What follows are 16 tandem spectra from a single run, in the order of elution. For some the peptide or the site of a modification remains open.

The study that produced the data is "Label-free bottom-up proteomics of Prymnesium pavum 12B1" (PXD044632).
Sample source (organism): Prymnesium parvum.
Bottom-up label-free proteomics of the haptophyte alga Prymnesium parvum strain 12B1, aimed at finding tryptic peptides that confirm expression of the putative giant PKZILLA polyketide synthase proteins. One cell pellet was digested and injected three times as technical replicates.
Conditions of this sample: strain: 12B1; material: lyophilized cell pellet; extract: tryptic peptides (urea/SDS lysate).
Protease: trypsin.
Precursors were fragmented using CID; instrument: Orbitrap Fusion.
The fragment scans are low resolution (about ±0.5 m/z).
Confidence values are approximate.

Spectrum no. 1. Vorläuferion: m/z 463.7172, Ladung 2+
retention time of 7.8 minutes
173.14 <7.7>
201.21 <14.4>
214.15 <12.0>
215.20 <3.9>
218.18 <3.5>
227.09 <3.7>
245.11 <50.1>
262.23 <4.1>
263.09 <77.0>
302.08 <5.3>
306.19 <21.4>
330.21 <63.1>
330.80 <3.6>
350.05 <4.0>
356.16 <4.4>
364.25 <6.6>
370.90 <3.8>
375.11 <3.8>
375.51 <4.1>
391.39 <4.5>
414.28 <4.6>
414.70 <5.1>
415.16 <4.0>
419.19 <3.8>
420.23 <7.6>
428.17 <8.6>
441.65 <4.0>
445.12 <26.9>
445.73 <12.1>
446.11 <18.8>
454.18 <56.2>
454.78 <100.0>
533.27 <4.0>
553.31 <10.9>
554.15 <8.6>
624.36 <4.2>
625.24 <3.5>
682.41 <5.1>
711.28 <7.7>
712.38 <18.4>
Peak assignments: none made
Peptide call: no confident match
Precursor neutral mass: 925.420 Da

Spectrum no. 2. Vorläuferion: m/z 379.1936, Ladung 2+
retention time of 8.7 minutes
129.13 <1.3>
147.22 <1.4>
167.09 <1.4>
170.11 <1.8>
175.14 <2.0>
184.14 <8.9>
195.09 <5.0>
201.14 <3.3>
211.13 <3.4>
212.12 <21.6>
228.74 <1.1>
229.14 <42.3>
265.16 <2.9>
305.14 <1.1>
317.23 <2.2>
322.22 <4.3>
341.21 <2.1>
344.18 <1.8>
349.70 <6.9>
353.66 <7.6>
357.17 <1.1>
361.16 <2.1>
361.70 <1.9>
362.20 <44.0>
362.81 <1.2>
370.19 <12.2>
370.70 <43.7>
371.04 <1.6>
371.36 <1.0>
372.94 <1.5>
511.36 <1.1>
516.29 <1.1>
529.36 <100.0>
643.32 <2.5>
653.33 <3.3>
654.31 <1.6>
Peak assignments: 317.23 = y3 +GLK | 529.36 = y5 +PD | 265.16 = y5++ | 643.32 = y6 +N | 322.22 = y6++ | 229.14 = b2 +NN | 211.13 = b2-H2O | 212.12 = b2-NH3 | 201.14 = a2 | 370.19 = precursor-H2O++
Peptide call: NNPDGLK
Confidence: 65%
Precursor neutral mass: 756.373 Da

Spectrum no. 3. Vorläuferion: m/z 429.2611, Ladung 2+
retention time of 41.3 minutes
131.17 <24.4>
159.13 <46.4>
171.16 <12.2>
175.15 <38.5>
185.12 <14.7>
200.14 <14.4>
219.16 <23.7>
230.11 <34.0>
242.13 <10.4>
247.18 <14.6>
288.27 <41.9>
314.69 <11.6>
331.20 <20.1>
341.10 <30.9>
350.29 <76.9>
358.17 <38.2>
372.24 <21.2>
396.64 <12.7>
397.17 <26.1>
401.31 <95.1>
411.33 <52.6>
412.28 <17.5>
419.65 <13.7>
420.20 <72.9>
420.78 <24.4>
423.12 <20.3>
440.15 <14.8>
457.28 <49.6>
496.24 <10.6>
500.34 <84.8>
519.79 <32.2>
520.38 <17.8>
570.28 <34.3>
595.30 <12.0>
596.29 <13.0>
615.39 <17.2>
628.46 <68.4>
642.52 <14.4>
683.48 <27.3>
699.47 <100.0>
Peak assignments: 175.15 = y1 +R | 288.27 = y2 +L | 401.31 = y3 +I | 500.34 = y4 +V | 628.46 = y5 +Q | 314.69 = y5++ | 699.47 = y6 +A | 350.29 = y6++ | 159.13 = b2 +SA | 230.11 = b3 +A | 358.17 = b4 +Q | 457.28 = b5 +V | 570.28 = b6 +I | 683.48 = b7 +L | 440.15 = b5-NH3 | 131.17 = a2 | 420.20 = precursor-H2O++
Peptide call: SAAQVILR
Confidence: 98%
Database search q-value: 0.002
Organism: Prymnesium parvum
Precursor neutral mass: 856.508 Da
Order taken from the database: S1-A2

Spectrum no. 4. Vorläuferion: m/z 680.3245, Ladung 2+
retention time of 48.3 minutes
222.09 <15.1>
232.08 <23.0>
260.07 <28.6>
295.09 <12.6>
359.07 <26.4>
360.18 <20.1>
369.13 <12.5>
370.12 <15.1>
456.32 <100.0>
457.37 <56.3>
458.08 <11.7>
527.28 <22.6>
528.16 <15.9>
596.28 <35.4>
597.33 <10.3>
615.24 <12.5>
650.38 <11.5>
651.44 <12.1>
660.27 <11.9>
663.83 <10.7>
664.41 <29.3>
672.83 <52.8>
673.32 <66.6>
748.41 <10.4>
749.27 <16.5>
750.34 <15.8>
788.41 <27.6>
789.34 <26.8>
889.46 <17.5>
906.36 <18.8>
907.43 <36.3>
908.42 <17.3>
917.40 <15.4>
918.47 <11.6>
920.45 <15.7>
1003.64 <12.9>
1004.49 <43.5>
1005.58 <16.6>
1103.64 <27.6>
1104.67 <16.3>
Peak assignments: none made
Peptide call: unassigned
Precursor neutral mass: 1358.634 Da

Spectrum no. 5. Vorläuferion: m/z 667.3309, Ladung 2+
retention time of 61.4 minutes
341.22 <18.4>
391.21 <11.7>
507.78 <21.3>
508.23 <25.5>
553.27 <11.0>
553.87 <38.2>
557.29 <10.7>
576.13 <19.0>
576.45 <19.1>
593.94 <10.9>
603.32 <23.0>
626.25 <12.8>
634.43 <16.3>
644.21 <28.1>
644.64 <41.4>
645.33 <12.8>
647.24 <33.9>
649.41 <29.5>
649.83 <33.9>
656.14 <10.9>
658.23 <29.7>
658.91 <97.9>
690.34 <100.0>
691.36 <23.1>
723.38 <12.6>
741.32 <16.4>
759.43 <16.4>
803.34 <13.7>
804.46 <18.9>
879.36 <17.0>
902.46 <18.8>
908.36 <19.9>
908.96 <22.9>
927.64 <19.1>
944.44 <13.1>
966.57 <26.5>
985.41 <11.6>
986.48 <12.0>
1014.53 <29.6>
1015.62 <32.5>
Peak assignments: 690.34 = y6 | 803.34 = y7 +L | 644.21 = b6 | 741.32 = b7 +P | 626.25 = b6-H2O | 723.38 = b7-H2O | 658.23 = precursor-H2O++ | 691.36 = y6 iso1
Peptide call: SLDSQLPPYGEK
Confidence: 50%
Precursor neutral mass: 1332.647 Da

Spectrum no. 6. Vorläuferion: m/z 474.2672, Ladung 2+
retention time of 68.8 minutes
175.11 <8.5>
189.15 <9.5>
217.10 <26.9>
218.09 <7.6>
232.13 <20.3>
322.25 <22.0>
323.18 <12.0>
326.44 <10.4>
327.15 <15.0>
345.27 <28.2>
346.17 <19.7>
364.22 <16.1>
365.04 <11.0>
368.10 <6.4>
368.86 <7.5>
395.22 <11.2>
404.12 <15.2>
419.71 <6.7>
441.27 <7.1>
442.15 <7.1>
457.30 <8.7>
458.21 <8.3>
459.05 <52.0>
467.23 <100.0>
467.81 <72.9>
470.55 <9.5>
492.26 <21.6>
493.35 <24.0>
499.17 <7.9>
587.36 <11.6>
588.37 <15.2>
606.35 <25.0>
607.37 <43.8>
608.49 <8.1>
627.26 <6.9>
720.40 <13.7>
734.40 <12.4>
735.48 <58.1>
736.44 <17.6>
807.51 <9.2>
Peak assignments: none made
Peptide call: not identified
Precursor neutral mass: 946.520 Da

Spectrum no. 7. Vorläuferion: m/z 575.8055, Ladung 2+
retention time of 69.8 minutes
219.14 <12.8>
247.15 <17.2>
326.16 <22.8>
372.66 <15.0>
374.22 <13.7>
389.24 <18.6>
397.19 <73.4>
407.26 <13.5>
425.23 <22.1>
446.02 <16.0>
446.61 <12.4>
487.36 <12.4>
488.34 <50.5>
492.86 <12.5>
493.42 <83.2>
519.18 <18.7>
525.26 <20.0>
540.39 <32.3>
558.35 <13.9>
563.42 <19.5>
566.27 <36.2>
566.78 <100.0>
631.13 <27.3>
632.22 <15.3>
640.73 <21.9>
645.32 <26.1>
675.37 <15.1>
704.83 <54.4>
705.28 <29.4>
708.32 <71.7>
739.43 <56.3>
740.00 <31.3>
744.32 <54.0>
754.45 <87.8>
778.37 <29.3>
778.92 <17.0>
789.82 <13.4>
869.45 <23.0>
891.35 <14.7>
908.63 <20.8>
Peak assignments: 389.24 = y3 +VDR | 488.34 = y4 +V | 708.32 = y6 +GY | 908.63 = y8 +TV | 425.23 = b4-H2O | 645.32 = b6-H2O | 326.16 = b3-H2O or y5++ | 566.78 = precursor-H2O++
Peptide call: EITVGYVVDR
Confidence: 90%
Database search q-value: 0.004
Organism: Prymnesium parvum
Precursor neutral mass: 1149.596 Da
Order taken from the database: E1-I2, T3-V4, G5-Y6, V8-R10

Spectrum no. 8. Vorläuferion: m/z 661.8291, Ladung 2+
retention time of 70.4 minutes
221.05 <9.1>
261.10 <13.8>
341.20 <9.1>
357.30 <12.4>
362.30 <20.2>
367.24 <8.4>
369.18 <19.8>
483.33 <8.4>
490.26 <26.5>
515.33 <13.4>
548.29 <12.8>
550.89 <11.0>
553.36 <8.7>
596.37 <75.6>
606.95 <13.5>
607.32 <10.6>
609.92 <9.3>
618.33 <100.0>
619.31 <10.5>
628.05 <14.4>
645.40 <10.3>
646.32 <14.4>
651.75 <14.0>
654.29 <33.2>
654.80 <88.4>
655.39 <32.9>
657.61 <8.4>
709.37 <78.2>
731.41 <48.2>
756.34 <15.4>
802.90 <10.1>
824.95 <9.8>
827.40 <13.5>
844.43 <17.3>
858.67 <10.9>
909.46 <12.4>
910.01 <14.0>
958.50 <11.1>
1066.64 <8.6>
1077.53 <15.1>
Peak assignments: none made
Peptide call: none found
Precursor neutral mass: 1321.644 Da

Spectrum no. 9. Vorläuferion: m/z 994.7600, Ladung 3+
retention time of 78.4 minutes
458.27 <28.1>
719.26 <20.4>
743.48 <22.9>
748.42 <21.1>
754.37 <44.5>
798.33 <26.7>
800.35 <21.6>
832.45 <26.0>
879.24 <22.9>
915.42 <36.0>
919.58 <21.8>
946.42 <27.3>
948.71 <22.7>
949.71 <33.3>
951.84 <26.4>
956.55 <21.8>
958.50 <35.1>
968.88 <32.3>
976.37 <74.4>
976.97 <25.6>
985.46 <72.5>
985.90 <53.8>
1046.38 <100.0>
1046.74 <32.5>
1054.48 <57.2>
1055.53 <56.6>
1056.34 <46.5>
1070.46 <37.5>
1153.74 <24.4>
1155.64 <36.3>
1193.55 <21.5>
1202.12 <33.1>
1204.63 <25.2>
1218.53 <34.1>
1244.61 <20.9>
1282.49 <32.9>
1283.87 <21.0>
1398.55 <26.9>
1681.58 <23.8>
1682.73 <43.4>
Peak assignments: 949.71 = y8 | 1046.38 = y9 +P | 1218.53 = y11 +AT | 1070.46 = y21++ | 915.42 = b9 | 458.27 = b9++ | 968.88 = b20++ | 946.42 = y18-H2O++ | 1153.74 = y23-H2O++ | 985.46 = b10-NH3
Peptide call: QAC(cam)SDPNAASAESSSATEATPANC(cam)LSWAK
Confidence: 60%
Precursor neutral mass: 2981.258 Da

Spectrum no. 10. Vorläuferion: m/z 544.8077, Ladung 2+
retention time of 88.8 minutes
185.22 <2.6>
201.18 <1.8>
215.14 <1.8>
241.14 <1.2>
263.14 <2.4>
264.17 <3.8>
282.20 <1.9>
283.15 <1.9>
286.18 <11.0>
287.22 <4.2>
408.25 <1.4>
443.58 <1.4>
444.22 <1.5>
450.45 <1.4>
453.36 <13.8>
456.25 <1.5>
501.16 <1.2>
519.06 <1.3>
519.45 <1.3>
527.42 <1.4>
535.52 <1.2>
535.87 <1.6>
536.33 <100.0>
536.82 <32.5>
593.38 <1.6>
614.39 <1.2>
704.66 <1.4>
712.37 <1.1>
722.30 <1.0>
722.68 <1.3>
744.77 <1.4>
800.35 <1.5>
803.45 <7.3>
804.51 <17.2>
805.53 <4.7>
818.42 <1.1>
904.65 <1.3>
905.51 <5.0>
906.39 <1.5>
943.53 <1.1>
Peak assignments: none made
Peptide call: not identified
Precursor neutral mass: 1087.601 Da

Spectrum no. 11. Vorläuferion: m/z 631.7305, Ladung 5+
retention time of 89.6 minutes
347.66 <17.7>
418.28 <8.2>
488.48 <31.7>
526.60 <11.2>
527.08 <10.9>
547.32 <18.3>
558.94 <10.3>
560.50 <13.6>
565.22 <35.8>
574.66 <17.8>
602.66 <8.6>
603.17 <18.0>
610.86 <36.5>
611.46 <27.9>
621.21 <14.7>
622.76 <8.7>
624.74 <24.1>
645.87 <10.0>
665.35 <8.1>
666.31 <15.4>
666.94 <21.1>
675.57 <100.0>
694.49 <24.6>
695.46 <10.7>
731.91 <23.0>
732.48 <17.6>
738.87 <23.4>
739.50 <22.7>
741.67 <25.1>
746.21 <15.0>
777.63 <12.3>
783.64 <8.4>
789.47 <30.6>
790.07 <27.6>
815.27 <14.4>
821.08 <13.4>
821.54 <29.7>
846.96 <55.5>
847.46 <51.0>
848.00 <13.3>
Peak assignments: none made
Peptide call: no peptide assigned
Precursor neutral mass: 3153.616 Da

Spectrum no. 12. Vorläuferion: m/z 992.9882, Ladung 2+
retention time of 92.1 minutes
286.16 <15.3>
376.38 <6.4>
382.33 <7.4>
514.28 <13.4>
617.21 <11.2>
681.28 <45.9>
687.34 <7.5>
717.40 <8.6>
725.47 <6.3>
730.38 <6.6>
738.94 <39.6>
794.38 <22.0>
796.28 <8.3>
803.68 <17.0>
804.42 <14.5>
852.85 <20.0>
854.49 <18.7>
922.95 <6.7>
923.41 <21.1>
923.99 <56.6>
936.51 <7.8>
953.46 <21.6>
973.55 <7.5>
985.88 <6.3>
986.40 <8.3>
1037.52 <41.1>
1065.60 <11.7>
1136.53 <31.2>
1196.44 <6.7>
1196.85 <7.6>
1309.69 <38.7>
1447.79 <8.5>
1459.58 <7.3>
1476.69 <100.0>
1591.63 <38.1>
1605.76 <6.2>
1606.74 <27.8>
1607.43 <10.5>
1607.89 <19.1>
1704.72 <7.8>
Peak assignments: none made
Peptide call: unknown
Precursor neutral mass: 1983.962 Da

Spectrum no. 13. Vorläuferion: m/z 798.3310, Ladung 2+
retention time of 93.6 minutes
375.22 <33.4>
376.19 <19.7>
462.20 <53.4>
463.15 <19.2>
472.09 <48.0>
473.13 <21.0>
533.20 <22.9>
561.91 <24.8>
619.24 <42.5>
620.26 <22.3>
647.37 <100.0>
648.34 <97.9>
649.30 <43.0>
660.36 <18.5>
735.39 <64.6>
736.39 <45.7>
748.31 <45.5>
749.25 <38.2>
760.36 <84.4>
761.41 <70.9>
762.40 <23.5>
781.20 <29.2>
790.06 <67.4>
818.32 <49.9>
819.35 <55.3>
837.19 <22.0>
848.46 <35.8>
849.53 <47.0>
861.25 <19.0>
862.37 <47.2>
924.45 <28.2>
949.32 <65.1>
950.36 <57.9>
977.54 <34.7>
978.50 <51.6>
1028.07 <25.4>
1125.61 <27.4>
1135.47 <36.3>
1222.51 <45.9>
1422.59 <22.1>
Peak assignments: 619.24 = y5 | 748.31 = y6 +E | 819.35 = y7 +A | 533.20 = b5 | 848.46 = b8 +DEA | 977.54 = b9 +E
Peptide call: SMQADDEAEEALMR
Confidence: 65%
Precursor neutral mass: 1594.647 Da

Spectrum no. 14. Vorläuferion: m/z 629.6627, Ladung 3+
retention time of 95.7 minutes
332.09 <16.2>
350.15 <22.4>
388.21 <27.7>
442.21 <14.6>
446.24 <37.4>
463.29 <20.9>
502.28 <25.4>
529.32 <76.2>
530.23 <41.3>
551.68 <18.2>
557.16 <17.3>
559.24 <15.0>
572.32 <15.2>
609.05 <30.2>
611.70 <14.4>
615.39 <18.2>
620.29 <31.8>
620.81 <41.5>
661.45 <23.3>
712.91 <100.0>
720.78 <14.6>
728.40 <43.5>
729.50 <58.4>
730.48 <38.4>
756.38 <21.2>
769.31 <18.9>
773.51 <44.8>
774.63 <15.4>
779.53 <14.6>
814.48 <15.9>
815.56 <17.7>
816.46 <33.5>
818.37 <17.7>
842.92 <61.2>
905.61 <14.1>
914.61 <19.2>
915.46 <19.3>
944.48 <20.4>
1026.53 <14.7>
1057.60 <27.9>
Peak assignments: none made
Peptide call: no reliable match
Precursor neutral mass: 1885.966 Da

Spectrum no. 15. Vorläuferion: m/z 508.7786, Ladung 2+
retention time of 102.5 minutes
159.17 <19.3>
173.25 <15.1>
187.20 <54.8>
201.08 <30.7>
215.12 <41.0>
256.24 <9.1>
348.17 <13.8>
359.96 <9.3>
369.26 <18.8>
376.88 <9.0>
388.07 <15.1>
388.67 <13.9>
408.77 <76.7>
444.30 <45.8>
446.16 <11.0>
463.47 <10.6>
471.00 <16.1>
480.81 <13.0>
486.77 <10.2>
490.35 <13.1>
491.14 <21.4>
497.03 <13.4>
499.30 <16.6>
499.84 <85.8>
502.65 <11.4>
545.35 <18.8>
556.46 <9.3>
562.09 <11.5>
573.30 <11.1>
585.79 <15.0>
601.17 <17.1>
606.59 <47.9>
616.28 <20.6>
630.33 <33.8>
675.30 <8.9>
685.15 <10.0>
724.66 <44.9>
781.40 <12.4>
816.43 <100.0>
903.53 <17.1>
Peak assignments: none made
Peptide call: not identified
Precursor neutral mass: 1015.543 Da

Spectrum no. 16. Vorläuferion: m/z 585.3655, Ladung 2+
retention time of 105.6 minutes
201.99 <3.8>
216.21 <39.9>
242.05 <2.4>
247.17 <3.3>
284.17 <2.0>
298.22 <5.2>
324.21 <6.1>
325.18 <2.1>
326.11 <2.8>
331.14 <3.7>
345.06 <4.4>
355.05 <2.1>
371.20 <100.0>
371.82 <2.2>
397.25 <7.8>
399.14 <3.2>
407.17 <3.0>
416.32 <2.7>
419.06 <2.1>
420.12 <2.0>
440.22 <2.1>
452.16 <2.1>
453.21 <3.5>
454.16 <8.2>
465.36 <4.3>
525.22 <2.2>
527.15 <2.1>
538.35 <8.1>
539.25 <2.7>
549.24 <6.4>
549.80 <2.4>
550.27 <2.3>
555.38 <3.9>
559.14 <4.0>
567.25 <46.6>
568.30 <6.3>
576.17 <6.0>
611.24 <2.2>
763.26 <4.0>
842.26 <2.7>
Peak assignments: none made
Peptide call: no peptide assigned
Precursor neutral mass: 1168.716 Da